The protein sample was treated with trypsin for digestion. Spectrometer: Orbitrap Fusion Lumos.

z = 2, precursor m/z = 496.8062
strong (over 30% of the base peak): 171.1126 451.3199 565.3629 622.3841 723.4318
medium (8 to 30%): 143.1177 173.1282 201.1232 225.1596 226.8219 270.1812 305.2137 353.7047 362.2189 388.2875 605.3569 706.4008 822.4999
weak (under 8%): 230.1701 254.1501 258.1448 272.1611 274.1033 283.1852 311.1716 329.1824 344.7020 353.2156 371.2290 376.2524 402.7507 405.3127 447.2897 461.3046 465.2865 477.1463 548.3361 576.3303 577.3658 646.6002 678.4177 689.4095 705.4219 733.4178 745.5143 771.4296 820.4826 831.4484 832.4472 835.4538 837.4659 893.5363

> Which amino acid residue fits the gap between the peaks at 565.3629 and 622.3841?
Gap: 57.0212 | Match: glycine (G) | Residue mass: 57.0215

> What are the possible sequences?
VAVTGNK(tmtpro) (very high, 99%)

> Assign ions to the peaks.
143.1177 a2; 171.1126 b2; 173.1282 internal VT-CO; 201.1232 internal VT; 254.1501 internal AVT-H2O; 258.1448 internal VTG; 270.1812 b3; 272.1611 internal AVT; 305.2137 tag ion; 329.1824 internal AVTG; 353.2156 b4-H2O; 353.7047 y4-NH3 2+; 362.2189 y4 2+; 371.2290 b4; 402.7507 y5-H2O 2+; 451.3199 y1; 548.3361 y2-NH3; 565.3629 y2; 605.3569 y3-NH3; 622.3841 y3; 705.4219 y4-H2O; 706.4008 y4-NH3; 723.4318 y4; 822.4999 y5; 893.5363 y6

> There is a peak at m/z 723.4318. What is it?
The ion y4 gives the peak at m/z 723.4318; it corresponds to the last 4 residues (TGNK), charge 1+.

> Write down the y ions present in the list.
y1, y2, y3, y4, y5 and y6.

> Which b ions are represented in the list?
b2, b3 and b4.